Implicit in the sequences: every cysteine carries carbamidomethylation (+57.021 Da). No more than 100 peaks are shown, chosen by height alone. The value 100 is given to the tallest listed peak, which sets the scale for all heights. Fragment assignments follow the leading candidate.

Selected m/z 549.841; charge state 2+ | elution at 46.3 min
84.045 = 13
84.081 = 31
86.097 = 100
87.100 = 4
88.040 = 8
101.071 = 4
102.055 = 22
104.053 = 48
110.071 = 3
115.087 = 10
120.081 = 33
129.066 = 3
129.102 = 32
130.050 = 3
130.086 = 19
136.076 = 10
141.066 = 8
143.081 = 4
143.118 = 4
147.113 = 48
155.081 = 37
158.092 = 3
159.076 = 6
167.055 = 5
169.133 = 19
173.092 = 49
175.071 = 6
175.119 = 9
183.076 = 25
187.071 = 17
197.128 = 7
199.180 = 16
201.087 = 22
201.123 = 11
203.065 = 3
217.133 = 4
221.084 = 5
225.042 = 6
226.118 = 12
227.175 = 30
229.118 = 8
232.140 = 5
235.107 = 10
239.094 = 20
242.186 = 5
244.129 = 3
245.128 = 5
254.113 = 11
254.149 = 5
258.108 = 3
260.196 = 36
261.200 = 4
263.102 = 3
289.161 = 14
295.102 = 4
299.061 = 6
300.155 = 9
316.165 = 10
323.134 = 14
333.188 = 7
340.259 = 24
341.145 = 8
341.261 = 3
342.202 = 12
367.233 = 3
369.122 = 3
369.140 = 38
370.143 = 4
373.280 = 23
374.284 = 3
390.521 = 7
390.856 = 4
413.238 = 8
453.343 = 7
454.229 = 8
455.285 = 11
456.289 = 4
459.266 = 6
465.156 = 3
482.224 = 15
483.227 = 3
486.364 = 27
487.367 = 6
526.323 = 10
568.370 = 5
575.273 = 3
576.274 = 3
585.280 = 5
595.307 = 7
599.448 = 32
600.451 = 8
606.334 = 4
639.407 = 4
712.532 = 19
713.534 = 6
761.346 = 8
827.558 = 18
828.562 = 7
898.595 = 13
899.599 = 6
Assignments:
- immonium L/I, 86.097
- a2, 173.092
- y1, 147.113
- b4-H2O, 369.140
- y2, 260.196
- y1-H2O, 129.102
- y5, 599.448
- immonium K-NH3, 84.081
- internal-LL, 227.175
- y4, 486.364
- b2-H2O, 183.076
- internal-LLL, 340.259
- y3, 373.280
- b2, 201.087
- a1, 102.055
- y6, 712.532
- y1-NH3, 130.086
- y7, 827.558
- internal-AD, 187.071
- internal-LL-CO, 199.180
- b5-H2O, 482.224
- immonium E-H2O, 84.045
- y8, 898.595
- internal-DLL, 342.202
- internal-DL-CO, 201.123
- b3-H2O, 254.113
- internal-DLLL, 455.285
- internal-AA-CO, 115.087
- internal-ADL, 300.155
- y5 isotope, 600.451
- internal-DL, 229.118
- internal-ADLL, 413.238
- immonium D, 88.040
- b6-H2O, 595.307
- internal-LLLL, 453.343
- y7 isotope, 828.562
- y6 isotope, 713.534
- internal-AD-CO, 159.076
- y4 isotope, 487.367
- y8 isotope, 899.599
- y2-H2O, 242.186
- internal-AA, 143.081
- y2 isotope, 261.200
- b4-H2O isotope, 370.143
- internal-DLLL isotope, 456.289
- immonium L/I isotope, 87.100
- b5-H2O isotope, 483.227
- y3 isotope, 374.284
- internal-AAD, 258.108
- internal-LLL isotope, 341.261
- a3, 244.129
Matches:
  EAADLLLLLK (99%)
Chemical formula: C51H91N11O15 | Calculated mass: 1097.6696 Da | Intensity explained: 67% | Protein: Tetratricopeptide TPR_1 repeat-containing protein (Cthe_1383, A3DF86) | Location: 264-273 | Protein's organism: Acetivibrio thermocellus

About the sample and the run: The sample: organism: SEM1b microbial consortium (Ruminiclostridium thermocellum, Coprothermobacter proteolyticus, Methanothermobacter thermautotrophicus and others); material: cells from culture; medium: spruce cellulose medium; time: 13 h. The peptides result from digestion with trypsin. Instrument used: Q Exactive. Fragmentation used: HCD.